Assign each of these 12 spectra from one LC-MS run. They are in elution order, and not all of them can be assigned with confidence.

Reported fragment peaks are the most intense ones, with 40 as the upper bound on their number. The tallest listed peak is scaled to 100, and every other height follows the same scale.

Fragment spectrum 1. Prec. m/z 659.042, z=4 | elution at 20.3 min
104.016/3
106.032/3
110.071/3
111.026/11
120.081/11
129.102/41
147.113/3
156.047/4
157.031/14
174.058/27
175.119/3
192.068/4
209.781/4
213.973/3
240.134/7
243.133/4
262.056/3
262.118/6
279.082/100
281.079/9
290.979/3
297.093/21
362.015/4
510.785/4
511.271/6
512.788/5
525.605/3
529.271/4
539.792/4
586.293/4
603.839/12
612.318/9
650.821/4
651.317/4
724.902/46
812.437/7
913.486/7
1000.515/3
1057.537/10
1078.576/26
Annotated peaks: none
Proposed peptides: no peptide assigned
Observed mass: 2632.139 Da
Some peaks fit a peptide that may have been co-isolated: FNGSTSLTQHAR (2+, m/z 659.83): y1 175.119, b2 262.118, y4 511.271, y5 612.318, y7 812.437, y8 913.486, y9 1000.515, y10 1057.537

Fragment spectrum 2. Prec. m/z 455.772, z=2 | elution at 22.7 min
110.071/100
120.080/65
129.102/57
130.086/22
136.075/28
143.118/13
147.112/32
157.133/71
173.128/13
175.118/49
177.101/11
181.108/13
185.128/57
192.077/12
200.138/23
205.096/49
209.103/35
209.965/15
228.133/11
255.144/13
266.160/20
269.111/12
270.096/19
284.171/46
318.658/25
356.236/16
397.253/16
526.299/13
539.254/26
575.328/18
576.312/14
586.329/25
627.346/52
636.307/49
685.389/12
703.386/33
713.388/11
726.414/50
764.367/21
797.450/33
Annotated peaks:
110.071: H immonium
157.133: a2
185.128: b2
129.102: y1-H2O
627.346: y5
726.414: y6
284.171: y2
797.450: y7
147.112: y1
130.086: y1-NH3
266.160: y2-H2O
397.253: y3
526.299: y4
Proposed peptides: {"LAVTELHK": "confident"}
Molecular formula: C41H71N11O12
Theoretical neutral mass: 909.5284 Da
Observed mass: 909.529 Da
Order not fixed by the main ion series: none

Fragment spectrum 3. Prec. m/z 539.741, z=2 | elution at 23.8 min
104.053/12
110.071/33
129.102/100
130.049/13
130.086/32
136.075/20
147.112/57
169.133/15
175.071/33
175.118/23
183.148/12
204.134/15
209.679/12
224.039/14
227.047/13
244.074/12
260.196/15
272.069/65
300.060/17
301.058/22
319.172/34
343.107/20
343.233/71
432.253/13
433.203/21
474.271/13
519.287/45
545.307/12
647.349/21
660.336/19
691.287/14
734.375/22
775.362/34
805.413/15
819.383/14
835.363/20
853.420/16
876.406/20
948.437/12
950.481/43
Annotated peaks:
129.102: y1-H2O
343.233: y3
147.112: y1
775.362: y7
175.071: a2
130.086: y1-NH3
876.406: y8
660.336: y6
474.271: y4
104.053: M immonium
545.307: y5
Proposed peptides: {"DSTDDAMPVK": "confident"}
Molecular formula: C43H71N11O19S
Theoretical neutral mass: 1077.4648 Da
Observed mass: 1077.467 Da
Order not fixed by the main ion series: D1-S2, P8-V9

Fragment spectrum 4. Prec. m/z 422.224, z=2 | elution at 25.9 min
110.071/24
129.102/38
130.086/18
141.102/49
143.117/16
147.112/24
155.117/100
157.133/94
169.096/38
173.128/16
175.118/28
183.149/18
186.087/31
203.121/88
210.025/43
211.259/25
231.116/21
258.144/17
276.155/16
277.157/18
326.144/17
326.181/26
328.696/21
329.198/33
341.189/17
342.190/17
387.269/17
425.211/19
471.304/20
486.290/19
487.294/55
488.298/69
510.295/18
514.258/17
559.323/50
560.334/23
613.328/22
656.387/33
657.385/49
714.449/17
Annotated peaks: none
Proposed peptides: unassigned
Observed mass: 842.433 Da

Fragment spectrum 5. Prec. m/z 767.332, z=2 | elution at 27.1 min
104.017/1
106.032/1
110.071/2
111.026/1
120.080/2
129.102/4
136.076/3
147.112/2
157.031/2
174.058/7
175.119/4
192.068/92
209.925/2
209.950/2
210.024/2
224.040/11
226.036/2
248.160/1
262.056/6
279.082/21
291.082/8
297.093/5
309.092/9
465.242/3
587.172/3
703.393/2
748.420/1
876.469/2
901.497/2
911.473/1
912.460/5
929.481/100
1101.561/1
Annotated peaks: none
Proposed peptides: no confident match
Observed mass: 1532.649 Da

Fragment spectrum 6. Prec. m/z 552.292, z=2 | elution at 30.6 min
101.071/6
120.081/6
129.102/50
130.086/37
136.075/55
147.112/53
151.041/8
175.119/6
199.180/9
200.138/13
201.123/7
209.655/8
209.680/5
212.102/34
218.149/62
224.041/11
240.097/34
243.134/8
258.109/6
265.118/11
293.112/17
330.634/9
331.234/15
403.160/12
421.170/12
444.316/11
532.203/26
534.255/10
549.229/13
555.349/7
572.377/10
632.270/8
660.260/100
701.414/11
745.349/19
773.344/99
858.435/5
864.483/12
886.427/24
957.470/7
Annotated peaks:
660.260: b6
773.344: b7
218.149: y2
147.112: y1
129.102: y1-H2O
130.086: y1-NH3
212.102: b2
886.427: b8
745.349: a7
331.234: y3
200.138: y2-H2O
444.316: y4
632.270: a6
957.470: b9
201.123: y2-NH3
120.081: F immonium
858.435: a8
Proposed peptides: {"NPDFDALLAK": "possible"}
Observed mass: 1102.569 Da

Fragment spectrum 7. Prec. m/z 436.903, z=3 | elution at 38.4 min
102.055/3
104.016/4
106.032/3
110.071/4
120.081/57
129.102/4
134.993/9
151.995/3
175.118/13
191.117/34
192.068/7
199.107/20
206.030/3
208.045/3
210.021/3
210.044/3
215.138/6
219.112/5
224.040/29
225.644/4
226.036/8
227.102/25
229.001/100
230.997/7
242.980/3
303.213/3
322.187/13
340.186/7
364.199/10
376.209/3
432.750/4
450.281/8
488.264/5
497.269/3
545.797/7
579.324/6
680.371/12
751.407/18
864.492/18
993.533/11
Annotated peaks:
751.407: y6
864.492: y7
175.118: y1
993.533: y8
488.264: y8-H2O++
432.750: y7++
102.055: E immonium
376.209: y6++
497.269: y8++
Proposed peptides: {"ISDELPERPPR": "possible"}
Observed mass: 1307.687 Da

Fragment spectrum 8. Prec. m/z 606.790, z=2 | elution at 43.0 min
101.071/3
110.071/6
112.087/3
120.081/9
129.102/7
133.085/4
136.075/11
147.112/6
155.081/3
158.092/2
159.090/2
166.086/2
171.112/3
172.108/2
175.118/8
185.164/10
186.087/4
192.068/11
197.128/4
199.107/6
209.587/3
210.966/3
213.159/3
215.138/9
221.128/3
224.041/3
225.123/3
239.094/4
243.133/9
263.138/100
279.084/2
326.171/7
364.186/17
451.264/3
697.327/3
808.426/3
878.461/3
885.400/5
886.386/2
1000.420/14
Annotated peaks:
1000.420: y8
136.075: Y immonium
185.164: a2
175.118: y1
885.400: y7
213.159: b2
451.264: y3
112.087: R-NH3 immonium
697.327: y5
158.092: y1-NH3
Proposed peptides: {"LVDGMMDIYR": "probable"}
Molecular formula: C52H85N13O16S2
Theoretical neutral mass: 1211.5679 Da
Observed mass: 1211.565 Da
Order not fixed by the main ion series: L1-V2, G4-M5, M6-D7, I8-Y9

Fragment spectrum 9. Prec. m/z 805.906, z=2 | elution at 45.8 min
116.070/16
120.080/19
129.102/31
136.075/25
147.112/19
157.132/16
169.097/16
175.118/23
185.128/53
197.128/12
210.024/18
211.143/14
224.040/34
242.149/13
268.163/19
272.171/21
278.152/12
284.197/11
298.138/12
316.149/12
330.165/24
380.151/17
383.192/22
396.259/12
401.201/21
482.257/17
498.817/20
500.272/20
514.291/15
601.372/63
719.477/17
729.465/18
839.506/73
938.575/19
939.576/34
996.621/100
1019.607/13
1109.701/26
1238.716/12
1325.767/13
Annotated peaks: none
Proposed peptides: unknown
Observed mass: 1609.797 Da
Some peaks fit a peptide that may have been co-isolated: LAVSELPAVKPLLMK (2+, m/z 804.99): y1 147.112, b2 185.128, y2 278.152, b3 284.197, b5 500.272, y5 601.372, y6 729.465, y9 996.621

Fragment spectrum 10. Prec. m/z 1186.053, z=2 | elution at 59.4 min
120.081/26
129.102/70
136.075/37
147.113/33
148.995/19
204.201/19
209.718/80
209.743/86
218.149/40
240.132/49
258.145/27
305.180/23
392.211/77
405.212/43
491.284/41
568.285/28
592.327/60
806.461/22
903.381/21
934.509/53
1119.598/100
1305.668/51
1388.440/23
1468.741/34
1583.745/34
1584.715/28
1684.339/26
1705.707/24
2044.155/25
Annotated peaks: none
Proposed peptides: unidentified
Observed mass: 2370.091 Da

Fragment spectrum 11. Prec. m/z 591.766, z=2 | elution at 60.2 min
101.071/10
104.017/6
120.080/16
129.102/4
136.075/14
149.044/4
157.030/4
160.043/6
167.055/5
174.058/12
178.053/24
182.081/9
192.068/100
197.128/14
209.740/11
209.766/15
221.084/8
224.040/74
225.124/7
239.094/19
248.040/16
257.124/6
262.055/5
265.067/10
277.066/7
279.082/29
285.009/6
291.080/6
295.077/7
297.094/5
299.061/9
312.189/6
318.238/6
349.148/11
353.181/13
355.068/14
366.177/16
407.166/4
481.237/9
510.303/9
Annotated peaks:
120.080: F immonium
197.128: a2
136.075: Y immonium
353.181: b3
101.071: Q immonium
182.081: y1
481.237: b4
225.124: b2
Proposed peptides: {"[Gln->pyro-Glu]-QIQQMFNQY": "possible"}
Observed mass: 1181.517 Da

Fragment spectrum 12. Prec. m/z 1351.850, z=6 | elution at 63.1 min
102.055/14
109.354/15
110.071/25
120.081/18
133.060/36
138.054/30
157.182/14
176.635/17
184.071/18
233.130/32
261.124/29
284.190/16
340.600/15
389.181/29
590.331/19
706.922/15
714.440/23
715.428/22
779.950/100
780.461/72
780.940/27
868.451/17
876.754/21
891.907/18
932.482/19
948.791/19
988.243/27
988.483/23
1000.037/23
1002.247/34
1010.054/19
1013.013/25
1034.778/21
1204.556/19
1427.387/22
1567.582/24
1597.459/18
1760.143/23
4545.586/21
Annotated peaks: none
Proposed peptides: unknown
Observed mass: 8105.056 Da

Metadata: Digestion of the proteins employed trypsin. Data acquired on Q Exactive HF.